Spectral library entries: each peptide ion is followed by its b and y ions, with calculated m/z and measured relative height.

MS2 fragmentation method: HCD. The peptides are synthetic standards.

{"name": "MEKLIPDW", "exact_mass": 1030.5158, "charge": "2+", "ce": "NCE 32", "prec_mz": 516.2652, "Mz": [261.090,356.707,389.185,502.269,530.261,615.353,643.345,771.440,900.483], "intensity": [0.33,0.03,0.28,1.00,0.98,0.18,0.34,0.54,0.49], "assignment": ["b2+","b6++","b3+","b4+","y4+","b5+","y5+","y6+","y7+"]}

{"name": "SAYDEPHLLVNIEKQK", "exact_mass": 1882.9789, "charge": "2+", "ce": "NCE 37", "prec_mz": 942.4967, "Mz": [147.113,159.076,275.171,322.140,403.266,437.167,532.309,566.209,611.369,645.393,659.896,759.436,800.321,858.504,913.405,971.588,1026.489,1084.672,1125.557,1221.731,1239.600,1318.784,1352.684,1481.727,1562.854], "intensity": [0.29,0.69,0.78,0.27,0.71,0.56,0.38,0.16,0.22,0.16,0.25,0.67,0.76,0.60,1.00,0.78,0.87,0.62,0.65,0.16,0.64,0.60,0.18,0.24,0.13], "assignment": ["y1+","b2+","y2+","b3+","y3+","b4+","y4+","b5+","y10++","y5+","y11++","y6+","b7+","y7+","b8+","y8+","b9+","y9+","b10+","y10+","b11+","y11+","b12+","b13+","y13+"]}

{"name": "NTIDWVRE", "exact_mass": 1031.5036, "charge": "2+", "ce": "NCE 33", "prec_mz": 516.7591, "Mz": [216.098,304.162,329.182,403.230,589.309,704.336,817.420,918.468], "intensity": [0.26,0.12,0.03,0.12,0.56,1.00,0.71,0.05], "assignment": ["b2+","y2+","b3+","y3+","y4+","y5+","y6+","y7+"]}

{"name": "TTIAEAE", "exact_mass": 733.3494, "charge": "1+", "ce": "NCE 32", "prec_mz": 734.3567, "Mz": [148.060,203.103,219.098,316.187,348.140,387.224,419.177,516.266], "intensity": [0.49,0.96,1.00,0.82,0.11,0.78,0.24,0.24], "assignment": ["y1+","b2+","y2+","b3+","y3+","b4+","y4+","b5+"]}